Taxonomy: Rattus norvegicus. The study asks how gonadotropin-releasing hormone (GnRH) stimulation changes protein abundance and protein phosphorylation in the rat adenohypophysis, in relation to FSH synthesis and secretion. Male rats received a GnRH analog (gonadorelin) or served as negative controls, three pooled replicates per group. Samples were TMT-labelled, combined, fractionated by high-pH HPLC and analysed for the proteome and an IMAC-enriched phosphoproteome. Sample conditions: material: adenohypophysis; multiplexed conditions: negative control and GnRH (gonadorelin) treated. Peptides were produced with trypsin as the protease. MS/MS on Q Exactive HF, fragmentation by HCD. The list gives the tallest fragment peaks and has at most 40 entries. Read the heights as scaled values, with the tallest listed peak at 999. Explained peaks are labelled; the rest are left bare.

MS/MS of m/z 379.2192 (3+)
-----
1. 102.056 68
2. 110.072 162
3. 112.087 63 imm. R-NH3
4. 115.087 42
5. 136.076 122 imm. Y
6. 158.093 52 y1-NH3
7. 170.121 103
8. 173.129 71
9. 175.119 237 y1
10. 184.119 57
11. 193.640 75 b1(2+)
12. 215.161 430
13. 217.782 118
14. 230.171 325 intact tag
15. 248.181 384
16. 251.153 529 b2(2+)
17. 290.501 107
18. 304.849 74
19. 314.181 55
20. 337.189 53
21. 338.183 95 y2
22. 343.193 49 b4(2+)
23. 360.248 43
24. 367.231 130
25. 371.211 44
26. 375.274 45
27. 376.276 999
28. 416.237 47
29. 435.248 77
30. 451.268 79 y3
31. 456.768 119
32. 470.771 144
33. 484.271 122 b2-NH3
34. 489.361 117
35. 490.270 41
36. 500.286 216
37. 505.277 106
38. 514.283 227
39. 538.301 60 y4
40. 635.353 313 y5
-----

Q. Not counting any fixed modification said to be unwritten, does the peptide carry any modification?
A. The answer is yes: a TMT 6/10/11-plex tag on the N-terminus.

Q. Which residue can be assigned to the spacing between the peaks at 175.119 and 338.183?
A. The observed gap, 163.064, agrees with the residue mass of tyrosine (Y), 163.063.

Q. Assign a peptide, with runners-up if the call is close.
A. [+229.1629]-RDPSLYR
ID confidence: very high
Other candidates: none in contention

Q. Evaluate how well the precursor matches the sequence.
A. Calculated m/z 379.2189 implies an error of +0.8 ppm.

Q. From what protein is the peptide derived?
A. Phospholipid-transporting ATPase (Atp11a, D4A7K5), residues 949 to 955; the same sequence is also encoded elsewhere (other genes: 1).

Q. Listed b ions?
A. b1, b2 and b4.